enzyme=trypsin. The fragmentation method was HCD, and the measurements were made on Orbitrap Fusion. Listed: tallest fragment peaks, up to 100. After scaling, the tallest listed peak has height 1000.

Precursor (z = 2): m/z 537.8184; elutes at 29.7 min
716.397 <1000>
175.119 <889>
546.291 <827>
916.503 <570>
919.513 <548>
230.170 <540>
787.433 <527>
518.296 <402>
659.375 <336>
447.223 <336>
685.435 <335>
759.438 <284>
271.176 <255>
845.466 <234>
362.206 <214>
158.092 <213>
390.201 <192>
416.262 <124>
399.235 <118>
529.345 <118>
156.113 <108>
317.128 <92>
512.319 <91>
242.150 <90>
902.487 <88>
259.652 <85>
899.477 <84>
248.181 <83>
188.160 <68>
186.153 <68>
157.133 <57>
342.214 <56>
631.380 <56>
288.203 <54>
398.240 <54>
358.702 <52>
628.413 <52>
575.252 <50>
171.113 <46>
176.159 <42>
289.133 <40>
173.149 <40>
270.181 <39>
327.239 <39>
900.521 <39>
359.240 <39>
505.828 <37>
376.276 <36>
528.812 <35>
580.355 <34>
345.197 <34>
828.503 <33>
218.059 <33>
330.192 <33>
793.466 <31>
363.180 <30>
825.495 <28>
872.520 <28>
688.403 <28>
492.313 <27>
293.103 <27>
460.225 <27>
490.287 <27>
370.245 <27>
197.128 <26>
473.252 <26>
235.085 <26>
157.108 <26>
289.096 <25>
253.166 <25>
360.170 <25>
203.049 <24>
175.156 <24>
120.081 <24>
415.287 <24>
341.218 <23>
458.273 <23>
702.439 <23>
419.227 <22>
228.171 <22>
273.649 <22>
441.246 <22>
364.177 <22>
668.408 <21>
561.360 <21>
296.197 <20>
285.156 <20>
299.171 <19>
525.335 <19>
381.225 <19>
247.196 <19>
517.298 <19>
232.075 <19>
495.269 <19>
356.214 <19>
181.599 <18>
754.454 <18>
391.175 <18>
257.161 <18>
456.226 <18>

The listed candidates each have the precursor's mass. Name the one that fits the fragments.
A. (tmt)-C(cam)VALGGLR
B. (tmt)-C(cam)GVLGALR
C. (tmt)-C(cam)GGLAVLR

Pick B, (tmt)-C(cam)GVLGALR. Matched b and y ion counts: 6 for A, 14 for B and 8 for C.

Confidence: 99%
Matched peaks: 157.108: y1-H2O; 158.092: y1-NH3; 171.113: LG internal; 175.119: y1; 230.170: whole tag; 242.150: LGA internal; 270.181: GVL internal; 271.176: y2-NH3; 288.203: y2; 341.218: VLGA internal; 342.214: y3-NH3; 359.240: y3; 362.206: a1; 390.201: b1; 399.235: y4-NH3; 416.262: y4; 419.227: a2; 447.223: b2; 512.319: y5-NH3; 518.296: a3; 528.812: precursor-H2O++; 529.345: y5; 546.291: b3; 628.413: y6; 631.380: a4; 659.375: b4; 668.408: y7-NH3; 685.435: y7; 688.403: a5; 716.397: b5; 759.438: a6; 787.433: b6; 872.520: a7; 900.521: b7